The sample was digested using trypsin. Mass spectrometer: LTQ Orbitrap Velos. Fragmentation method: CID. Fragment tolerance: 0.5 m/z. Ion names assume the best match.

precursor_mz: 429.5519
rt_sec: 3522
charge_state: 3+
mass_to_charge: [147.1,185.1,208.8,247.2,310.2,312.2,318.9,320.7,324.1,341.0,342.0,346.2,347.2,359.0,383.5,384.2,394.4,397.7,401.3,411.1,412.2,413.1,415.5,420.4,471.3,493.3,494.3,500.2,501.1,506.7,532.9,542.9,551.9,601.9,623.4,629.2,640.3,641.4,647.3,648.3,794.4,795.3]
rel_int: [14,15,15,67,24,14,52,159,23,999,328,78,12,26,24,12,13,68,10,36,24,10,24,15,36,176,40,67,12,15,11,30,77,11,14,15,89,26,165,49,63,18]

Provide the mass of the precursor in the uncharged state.
The m/z less the proton mass (1.00728), all multiplied by 3, is 1285.634 Da.

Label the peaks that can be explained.
y3+	346.2
y4+	493.3
y4++	247.2
y5+	640.3
y5++	320.7
y9++	551.9
b5+	500.2
b6+	647.3
b6++	324.1
b7+	794.4
b7++	397.7
b8++	471.3
y9-H2O++	542.9
y4+ isotope	494.3
b5+ isotope	501.1
y5+ isotope	641.4
b6+ isotope	648.3
b7+ isotope	795.3

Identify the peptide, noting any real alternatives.
ALEEGFFFAQK - 99%

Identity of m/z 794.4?
What appears at m/z 794.4 is b7+, namely the first 7 residues (ALEEGFF), charge 1+.

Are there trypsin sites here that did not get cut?
None.

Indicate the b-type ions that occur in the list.
b5, b6, b7 and b8.